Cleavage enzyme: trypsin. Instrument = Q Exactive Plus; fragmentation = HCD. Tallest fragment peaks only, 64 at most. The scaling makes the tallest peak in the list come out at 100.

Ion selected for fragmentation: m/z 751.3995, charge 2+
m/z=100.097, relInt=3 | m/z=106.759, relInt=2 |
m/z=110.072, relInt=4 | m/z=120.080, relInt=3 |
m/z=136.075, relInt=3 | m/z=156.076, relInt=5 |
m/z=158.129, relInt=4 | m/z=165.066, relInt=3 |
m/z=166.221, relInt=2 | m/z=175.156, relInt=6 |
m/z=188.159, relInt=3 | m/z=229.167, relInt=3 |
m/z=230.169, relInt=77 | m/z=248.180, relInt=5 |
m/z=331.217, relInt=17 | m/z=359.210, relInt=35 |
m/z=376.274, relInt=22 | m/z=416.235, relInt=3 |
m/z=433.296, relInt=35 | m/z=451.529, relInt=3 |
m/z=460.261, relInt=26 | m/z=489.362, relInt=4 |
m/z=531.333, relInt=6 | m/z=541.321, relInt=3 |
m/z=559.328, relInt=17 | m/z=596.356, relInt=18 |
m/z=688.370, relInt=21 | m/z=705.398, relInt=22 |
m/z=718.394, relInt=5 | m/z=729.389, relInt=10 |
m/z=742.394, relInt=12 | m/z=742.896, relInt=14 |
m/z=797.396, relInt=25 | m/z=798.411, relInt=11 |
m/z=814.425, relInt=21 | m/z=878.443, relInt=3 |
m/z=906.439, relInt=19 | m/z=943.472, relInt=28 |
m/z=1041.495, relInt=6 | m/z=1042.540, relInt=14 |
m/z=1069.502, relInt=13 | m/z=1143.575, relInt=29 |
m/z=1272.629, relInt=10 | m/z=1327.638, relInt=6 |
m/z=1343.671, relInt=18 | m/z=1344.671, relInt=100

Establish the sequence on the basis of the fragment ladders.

Taking the precursor at m/z 751.3995 with its charge of 2+, we get a neutral mass of 1500.784 Da.

Take water plus a proton (19.018) as the start and read the y series from the C-terminus:
y1 376.274: +357.256 = K(+229.16)
y2 433.296: +57.022 = G
y3 596.356: +163.060 = Y
y(n) 814.425: +218.069 = a gap that may be A + M(+15.99), or M + S (this step gives no order)
y(n) 943.472: +129.047 = E
y(n) 1042.540: +99.068 = V
y(n) 1143.575: +101.035 = T
From the final y ion to the full peptide (MH+): 358.22 = E with the terminal +229.16

b ladder as read from the N-terminus, with a proton (1.007) as the base:
b1 359.210: +358.203 = E with the terminal +229.16
b2 460.261: +101.051 = T
b3 559.328: +99.067 = V
b4 688.370: +129.042 = E
b(n) 906.439: +218.069 = a gap that may be A + M(+15.99), or M + S (this step gives no order)
b(n) 1069.502: +163.063 = Y
What remains between the final b ion and the whole peptide (MH+, less water)? 414.28 = a gap that may be G + K(+229.16) (this step gives no order)

Reading, N- to C-terminus: [TMT6plex]-ETVE(218.069 Da)YGK[TMT6plex] (unresolved stretches are given as masses).

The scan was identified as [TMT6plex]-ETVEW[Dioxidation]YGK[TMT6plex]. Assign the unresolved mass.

218.069 Da is W[Dioxidation], whose residues add up to 218.069.
Peptide mass: 1500.787 Da (calculated).

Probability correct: 0.90
Fragment assignments: 136.075 imm Y; 230.169 cleaved tag; 331.217 a1; 359.210 b1; 376.274 y1; 433.296 y2; 460.261 b2; 531.333 a3; 541.321 b3-H2O; 559.328 b3; 596.356 y3; 688.370 b4; 742.394 parent-H2O++; 742.896 parent-H2O++ isotope; 797.396 y4-NH3; 814.425 y4; 878.443 a5; 906.439 b5; 943.472 y5; 1042.540 y6; 1069.502 b6; 1143.575 y7